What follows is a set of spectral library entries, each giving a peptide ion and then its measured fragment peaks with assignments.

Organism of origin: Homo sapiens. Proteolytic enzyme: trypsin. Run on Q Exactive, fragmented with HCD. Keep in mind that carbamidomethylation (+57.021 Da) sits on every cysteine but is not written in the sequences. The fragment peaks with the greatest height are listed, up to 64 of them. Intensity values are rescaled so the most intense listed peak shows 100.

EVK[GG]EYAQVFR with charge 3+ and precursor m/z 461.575
101.072	6	Q immonium
102.056	8	a1
110.072	18	?
115.051	3	?
116.071	2	?
120.081	21	F immonium
123.118	3	?
129.103	13	?
130.087	6	?
136.076	41	Y immonium
141.103	10	?
143.118	6	?
147.113	7	?
156.077	3	?
158.093	4	y1-NH3
167.056	12	?
169.086	2	?
171.113	3	?
175.119	23	y1
183.113	13	?
183.150	3	?
189.160	3	?
199.181	11	?
200.103	4	?
201.124	17	a2
211.108	3	b2-H2O
217.155	4	?
218.260	7	?
219.150	3	?
225.044	3	?
227.128	3	b3-H2O++
251.151	2	?
260.198	2	?
262.152	4	?
266.156	6	?
276.193	3	?
305.161	7	y2-NH3
309.157	3	?
322.188	17	y2
341.019	7	?
349.210	8	?
359.029	100	?
372.189	6	?
396.228	4	?
399.211	8	?
405.752	9	?
412.293	7	?
421.257	21	y3
429.090	34	?
444.227	3	?
445.122	3	?
453.247	5	b3-H2O
512.297	12	?
531.309	4	y4-H2O
532.289	11	y4-NH3
535.253	3	internal K[GG]EY
549.316	17	y4
582.290	5	b4-H2O
603.327	3	y5-NH3
620.353	8	y5
697.413	13	?
783.419	4	y6
803.440	3	?
810.495	5	?
Assignment confidence: high

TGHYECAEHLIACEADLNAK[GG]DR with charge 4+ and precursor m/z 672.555
102.056	68	E immonium
110.072	87	H immonium
120.081	12	?
129.103	23	?
130.087	28	?
133.044	32	C(cam) immonium
136.076	39	Y immonium
147.113	58	?
175.119	39	y1
187.108	14	?
187.144	12	?
195.088	21	internal GH
199.181	12	?
201.124	24	?
215.139	16	?
228.135	11	internal LN
232.075	15	internal CA
244.093	11	?
260.198	25	?
264.124	21	?
290.081	11	internal EC
290.147	30	y2
296.136	33	b3
301.114	14	?
319.640	24	?
328.645	22	?
361.119	14	internal ECA
384.162	11	?
388.046	17	?
442.151	26	?
459.200	13	b4
474.331	30	?
476.146	18	internal CEAD
529.212	14	?
532.285	50	y3
543.212	79	b9++
547.185	11	?
555.236	48	?
585.756	16	?
599.753	76	b10++
603.323	82	y4
638.271	25	?
656.292	60	b11++
691.814	65	b12++
700.338	31	y5-NH3
716.470	26	?
717.366	100	y5
726.322	20	?
757.829	14	?
771.827	20	b13++
785.326	16	?
817.516	54	?
830.450	29	y6
836.352	23	b14++
842.346	14	?
850.849	12	?
875.432	15	?
929.378	28	b16++
930.601	33	?
945.481	28	y7
948.358	12	b8
956.393	17	?
1085.430	26	?
1311.574	12	b11
Assignment confidence: high